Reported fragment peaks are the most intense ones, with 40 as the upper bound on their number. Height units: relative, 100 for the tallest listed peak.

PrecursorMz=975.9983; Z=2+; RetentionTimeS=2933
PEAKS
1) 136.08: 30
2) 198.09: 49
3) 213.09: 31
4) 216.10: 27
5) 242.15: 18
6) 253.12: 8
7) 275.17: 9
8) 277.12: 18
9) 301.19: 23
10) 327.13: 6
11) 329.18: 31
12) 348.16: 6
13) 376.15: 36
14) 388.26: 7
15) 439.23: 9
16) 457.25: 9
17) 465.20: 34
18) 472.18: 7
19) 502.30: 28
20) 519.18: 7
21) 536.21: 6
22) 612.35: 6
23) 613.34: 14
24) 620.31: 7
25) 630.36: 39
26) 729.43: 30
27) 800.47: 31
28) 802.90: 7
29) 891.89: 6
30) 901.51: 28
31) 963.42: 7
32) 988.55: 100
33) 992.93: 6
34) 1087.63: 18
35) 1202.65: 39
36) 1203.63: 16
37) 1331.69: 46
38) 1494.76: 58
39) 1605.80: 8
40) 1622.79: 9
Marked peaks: 275.17 = y2+, 388.26 = y3+, 502.30 = y4+, 630.36 = y5+, 729.43 = y6+, 800.47 = y7+, 901.51 = y8+, 988.55 = y9+, 1087.63 = y10+, 1202.65 = y11+, 1331.69 = y12+, 1494.76 = y13+, 1622.79 = y14+, 216.10 = b3+, 329.18 = b4+, 457.25 = b5+, 620.31 = b6+, 613.34 = y5-NH3+, 1605.80 = y14-NH3+, 802.90 = y14-H2O++, 198.09 = b3-H2O+, 439.23 = b5-H2O+, 301.19 = a4+, 242.15 = int LQ, 536.21 = int QYED, 136.08 = imm Y
ID: GSALQYEDVSTAVQNLQK 99%
Calculated monoisotopic mass: 1949.9694 Da
Explained intensity: 78%
Backbone bonds with an ion: 14 of 17
Species: Homo sapiens
Neutral mass: 1949.982 Da
Residues the ladder does not order: G1-A3, Q17-K18

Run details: This sample is of Homo sapiens origin. Frag. method: HCD.